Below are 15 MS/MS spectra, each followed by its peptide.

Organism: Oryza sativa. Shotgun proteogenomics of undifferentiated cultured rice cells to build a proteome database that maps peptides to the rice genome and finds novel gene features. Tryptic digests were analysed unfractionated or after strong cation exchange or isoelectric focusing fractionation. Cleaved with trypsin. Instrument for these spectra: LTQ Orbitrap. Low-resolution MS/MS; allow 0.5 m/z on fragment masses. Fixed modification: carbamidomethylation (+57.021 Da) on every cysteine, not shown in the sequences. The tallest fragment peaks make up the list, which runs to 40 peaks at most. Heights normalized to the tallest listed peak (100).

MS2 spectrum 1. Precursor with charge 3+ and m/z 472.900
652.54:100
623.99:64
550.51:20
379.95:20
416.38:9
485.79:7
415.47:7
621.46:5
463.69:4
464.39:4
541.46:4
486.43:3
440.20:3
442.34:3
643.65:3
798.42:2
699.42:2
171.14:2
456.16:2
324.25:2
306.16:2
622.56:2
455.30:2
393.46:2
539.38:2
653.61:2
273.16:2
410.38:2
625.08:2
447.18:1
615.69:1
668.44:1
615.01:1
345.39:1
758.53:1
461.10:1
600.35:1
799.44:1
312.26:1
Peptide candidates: {"IGFESSQEVQHR": 0.99}
Assignments:
171.14	b2
416.38	y10^3
440.20	y3
442.34	y7^2
485.79	y8^2
541.46	y9-18^2
550.51	y9^2
621.46	b6
622.56	b6 13C
623.99	y10^2
652.54	y11^2

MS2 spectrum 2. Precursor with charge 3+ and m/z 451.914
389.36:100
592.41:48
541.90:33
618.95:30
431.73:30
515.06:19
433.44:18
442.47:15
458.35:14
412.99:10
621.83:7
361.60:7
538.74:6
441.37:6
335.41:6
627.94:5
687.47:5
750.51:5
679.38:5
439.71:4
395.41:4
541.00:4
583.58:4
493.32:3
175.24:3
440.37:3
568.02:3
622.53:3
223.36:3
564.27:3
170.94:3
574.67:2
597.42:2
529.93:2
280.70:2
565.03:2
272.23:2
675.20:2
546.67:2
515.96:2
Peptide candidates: {"VATPVNWKPGER": 0.99}
Assignments:
175.24	y1
272.23	b3
412.99	y11-18^3
458.35	y4
493.32	y8^2
541.90	y9^2
592.41	y10^2
618.95	y11-18^2
627.94	y11^2
750.51	b7-18

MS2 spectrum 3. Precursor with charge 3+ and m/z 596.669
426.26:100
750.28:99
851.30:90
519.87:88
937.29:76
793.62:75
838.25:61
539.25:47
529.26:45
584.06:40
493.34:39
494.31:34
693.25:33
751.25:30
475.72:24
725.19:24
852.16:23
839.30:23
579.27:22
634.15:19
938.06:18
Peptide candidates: {"ALLQDIAIVTGAEFQAK": 0.90}
Assignments:
426.26	b4 or y8^2
475.72	y9^2
493.34	y4
519.87	b10^2
539.25	b11-18^2
584.06	b12^2
693.25	y6
725.19	b7
750.28	y7
751.25	y7 13C
838.25	b8
839.30	b8 13C
851.30	y8
852.16	y8 13C
937.29	b9

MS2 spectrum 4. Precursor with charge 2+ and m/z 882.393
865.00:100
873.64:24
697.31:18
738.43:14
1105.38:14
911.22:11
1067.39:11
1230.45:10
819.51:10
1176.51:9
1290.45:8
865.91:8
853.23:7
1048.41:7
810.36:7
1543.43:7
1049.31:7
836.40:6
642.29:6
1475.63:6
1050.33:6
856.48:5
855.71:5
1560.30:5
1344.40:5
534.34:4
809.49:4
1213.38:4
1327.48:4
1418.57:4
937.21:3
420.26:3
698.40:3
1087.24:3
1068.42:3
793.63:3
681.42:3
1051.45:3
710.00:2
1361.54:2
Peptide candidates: {"CQGGANAGHTIYNSEGK": 0.99}
Assignments:
420.26	y4
642.29	b7-17
681.42	y13^2
697.31	y6
698.40	y6 13C
738.43	y15^2
810.36	y7
853.23	b9
873.64	precursor-18^2
911.22	y8
937.21	b10-17
1048.41	y9
1067.39	b11
1068.42	b11 13C
1105.38	y10
1176.51	y11
1213.38	b12-17
1230.45	b12
1290.45	y12
1327.48	b13-17
1344.40	b13
1361.54	y13
1418.57	y14
1475.63	y15

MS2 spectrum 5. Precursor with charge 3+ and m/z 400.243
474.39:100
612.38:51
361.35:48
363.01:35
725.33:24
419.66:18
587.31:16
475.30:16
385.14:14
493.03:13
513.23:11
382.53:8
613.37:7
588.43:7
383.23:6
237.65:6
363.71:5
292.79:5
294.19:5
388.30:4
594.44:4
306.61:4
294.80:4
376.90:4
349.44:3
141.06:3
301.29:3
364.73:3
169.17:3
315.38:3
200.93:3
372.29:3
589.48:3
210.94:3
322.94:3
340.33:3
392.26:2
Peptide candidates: {"VDIGQVLLSVR": 0.99}
Assignments:
294.19	y5^2
306.61	b6^2
361.35	y3
363.01	b7^2
385.14	b4
419.66	b8^2
474.39	y4
475.30	y4 13C
493.03	y9^2
513.23	b5
587.31	y5
588.43	y5 13C
612.38	b6
613.37	b6 13C
725.33	b7

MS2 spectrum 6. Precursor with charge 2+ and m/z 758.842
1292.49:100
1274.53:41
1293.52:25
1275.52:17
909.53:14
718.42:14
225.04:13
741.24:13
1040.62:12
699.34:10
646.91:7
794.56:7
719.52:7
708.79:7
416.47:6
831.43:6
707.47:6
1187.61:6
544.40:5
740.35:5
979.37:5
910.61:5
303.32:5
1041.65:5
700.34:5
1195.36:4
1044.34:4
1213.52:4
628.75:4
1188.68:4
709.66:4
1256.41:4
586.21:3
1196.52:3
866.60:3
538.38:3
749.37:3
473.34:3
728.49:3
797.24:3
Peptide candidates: {"SHPTDLFMDYYK": 0.99}
Assignments:
225.04	b2
473.34	y3
646.91	y10^2
979.37	y7
1044.34	b9
1195.36	y9
1196.52	y9 13C
1274.53	y10-18
1275.52	y10-18 13C
1292.49	y10
1293.52	y10 13C

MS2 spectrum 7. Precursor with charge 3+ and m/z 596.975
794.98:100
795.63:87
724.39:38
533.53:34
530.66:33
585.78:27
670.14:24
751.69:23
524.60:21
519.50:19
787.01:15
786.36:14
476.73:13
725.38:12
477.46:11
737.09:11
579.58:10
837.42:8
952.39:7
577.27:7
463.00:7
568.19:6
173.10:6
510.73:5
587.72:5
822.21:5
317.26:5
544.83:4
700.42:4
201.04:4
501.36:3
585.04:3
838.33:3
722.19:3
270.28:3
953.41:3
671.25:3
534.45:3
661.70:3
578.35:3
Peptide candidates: {"SLSYHINHLFMELGK": 0.99}
Assignments:
173.10	a2
201.04	b2
317.26	y3
476.73	b8^2
501.36	y12^3
530.66	y13^3
533.53	b9^2
544.83	y9^2
577.27	y5
578.35	y5 13C
670.14	y11^2
724.39	y6
725.38	y6 13C
737.09	b12^2
751.69	y12^2
786.36	y13-17^2 or y13-18^2
794.98	y13^2
822.21	b14^2
837.42	y7
838.33	y7 13C
952.39	b8
953.41	b8 13C

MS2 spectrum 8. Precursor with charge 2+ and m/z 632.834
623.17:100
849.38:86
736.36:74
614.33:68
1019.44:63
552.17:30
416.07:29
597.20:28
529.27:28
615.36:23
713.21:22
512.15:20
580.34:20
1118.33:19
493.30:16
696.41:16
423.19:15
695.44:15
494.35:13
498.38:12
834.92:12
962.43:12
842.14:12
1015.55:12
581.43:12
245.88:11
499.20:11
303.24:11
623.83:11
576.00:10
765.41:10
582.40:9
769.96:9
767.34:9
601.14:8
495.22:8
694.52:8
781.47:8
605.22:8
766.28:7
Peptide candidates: {"NMGLLLAEFEK": 0.99}
Assignments:
245.88	b2
416.07	b4
423.19	y3
512.15	b5-17
529.27	b5
552.17	y4
605.22	y5-18
623.17	y5
623.83	precursor-18^2
713.21	b7
736.36	y6
849.38	y7
962.43	y8
1019.44	y9
1118.33	b10

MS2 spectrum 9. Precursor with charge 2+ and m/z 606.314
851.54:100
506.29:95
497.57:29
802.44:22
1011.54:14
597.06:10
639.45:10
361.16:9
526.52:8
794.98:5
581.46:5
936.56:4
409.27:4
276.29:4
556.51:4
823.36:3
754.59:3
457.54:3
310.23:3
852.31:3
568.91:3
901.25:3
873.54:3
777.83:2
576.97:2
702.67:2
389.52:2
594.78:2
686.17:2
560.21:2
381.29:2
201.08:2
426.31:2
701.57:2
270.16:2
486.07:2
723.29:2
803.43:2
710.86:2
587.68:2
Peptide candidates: {"SLCPDLHITR": 0.99}
Assignments:
201.08	b2
276.29	y2
361.16	b3
389.52	y3
497.57	y8-18^2
506.29	y8^2
526.52	y4
597.06	precursor-18^2
639.45	y5
754.59	y6
823.36	b7
851.54	y7
936.56	b8
1011.54	y8

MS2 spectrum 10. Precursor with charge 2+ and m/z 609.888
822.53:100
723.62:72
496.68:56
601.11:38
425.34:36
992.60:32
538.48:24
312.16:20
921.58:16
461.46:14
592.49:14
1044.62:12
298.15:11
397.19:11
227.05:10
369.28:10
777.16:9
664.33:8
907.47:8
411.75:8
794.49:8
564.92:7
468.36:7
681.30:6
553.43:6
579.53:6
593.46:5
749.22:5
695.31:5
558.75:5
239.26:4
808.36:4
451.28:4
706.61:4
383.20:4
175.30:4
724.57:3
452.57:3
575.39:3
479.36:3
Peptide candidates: {"LLAVVNALLHR": 0.99}
Assignments:
175.30	y1
227.05	b2
298.15	b3
312.16	y2
369.28	a4
397.19	b4
411.75	y7^2
425.34	y3
461.46	y8^2
468.36	a5
496.68	y9^2
538.48	y4
553.43	y10^2
592.49	b6-18 or y5-17
601.11	precursor-18^2
664.33	b7-17
681.30	b7
723.62	y6
724.57	y6 13C
794.49	b8
822.53	y7
907.47	b9
921.58	y8
992.60	y9
1044.62	b10

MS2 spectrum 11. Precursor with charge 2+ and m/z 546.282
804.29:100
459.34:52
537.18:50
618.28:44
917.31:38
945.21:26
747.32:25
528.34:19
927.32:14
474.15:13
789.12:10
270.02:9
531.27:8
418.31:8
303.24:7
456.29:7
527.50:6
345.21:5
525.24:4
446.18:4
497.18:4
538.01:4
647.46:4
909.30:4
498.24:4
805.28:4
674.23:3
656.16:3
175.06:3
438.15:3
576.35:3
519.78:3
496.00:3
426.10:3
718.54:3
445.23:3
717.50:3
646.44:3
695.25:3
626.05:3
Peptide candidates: {"SSLGESLDGVK": 0.99}
Assignments:
175.06	b2
270.02	b3-18
303.24	y3
345.21	b4
418.31	y4
446.18	a5
456.29	b5-18
459.34	y9^2
474.15	b5
531.27	y5
537.18	precursor-18^2
618.28	y6
656.16	b7-18
674.23	b7
747.32	y7
789.12	b8
804.29	y8
805.28	y8 13C
917.31	y9
927.32	b10-18
945.21	b10

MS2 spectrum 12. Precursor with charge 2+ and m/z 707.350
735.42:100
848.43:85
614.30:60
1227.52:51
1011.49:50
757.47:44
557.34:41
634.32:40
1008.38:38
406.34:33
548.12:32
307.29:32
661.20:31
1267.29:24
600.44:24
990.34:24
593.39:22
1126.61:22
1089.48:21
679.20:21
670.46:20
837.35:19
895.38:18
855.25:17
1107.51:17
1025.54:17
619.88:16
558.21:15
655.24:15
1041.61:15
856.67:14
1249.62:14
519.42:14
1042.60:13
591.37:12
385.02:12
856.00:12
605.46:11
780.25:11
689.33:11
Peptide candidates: {"SVTDYITDIVCK": 0.99}
Assignments:
307.29	y2
385.02	b4-18
406.34	y3
519.42	y4
548.12	b5-18
605.46	y10-18^2
614.30	y10^2
634.32	y5
661.20	b6-18
679.20	b6
735.42	y6
780.25	b7
848.43	y7
895.38	b8
990.34	b9-18
1008.38	b9
1011.49	y8
1089.48	b10-18
1107.51	b10
1126.61	y9
1227.52	y10
1249.62	b11-18

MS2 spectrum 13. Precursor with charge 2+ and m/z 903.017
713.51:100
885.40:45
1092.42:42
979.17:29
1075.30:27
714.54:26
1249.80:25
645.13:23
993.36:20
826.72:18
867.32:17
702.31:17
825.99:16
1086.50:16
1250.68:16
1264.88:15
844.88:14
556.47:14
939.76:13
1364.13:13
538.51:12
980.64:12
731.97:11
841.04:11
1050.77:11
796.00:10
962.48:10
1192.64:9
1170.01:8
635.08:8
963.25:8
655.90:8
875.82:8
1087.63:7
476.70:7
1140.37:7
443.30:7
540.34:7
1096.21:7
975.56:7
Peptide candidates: {"AVSNAIYFLLPAGEIVK": 0.90}
Assignments:
443.30	b5
538.51	b6-18
556.47	b6
702.31	b7-17
713.51	y7
714.54	y7 13C
826.72	y8
939.76	y9
962.48	b9-17
1086.50	y10
1087.63	y10 13C
1092.42	b10
1249.80	y11
1250.68	y11 13C

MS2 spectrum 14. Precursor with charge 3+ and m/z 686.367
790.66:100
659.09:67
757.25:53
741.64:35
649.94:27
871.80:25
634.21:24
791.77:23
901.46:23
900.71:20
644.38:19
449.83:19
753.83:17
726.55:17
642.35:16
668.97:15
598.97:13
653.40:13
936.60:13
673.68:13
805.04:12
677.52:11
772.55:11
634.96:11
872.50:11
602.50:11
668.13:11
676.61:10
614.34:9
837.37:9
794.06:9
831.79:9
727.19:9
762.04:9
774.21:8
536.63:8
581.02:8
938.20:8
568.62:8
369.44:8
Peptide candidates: {"DAAGYGAALADALRPTPGLTR": 0.90}
Assignments:
581.02	b13^2
598.97	y11^2
644.38	y6
659.09	b14^2
677.52	b8
726.55	y14^2
741.64	y7
762.04	y15^2
772.55	b9-18
790.66	y16^2 or b9
900.71	y18^2

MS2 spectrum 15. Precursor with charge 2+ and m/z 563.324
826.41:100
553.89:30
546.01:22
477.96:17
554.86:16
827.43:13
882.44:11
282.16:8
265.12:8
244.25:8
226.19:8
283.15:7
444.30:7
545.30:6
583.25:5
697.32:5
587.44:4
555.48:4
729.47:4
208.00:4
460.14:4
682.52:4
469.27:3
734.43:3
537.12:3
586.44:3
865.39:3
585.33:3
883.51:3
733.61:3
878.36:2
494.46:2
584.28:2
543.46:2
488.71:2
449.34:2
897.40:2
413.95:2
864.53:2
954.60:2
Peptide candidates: {"GNKPWVSLPK": 0.99}
Assignments:
226.19	y2-18
244.25	y2
282.16	b3-18
444.30	y4
477.96	y8^2
543.46	y5
583.25	b5
584.28	b5 13C
682.52	b6
729.47	y6
826.41	y7
827.43	y7 13C
864.53	b8-18
865.39	b8-17
882.44	b8
883.51	b8 13C
954.60	y8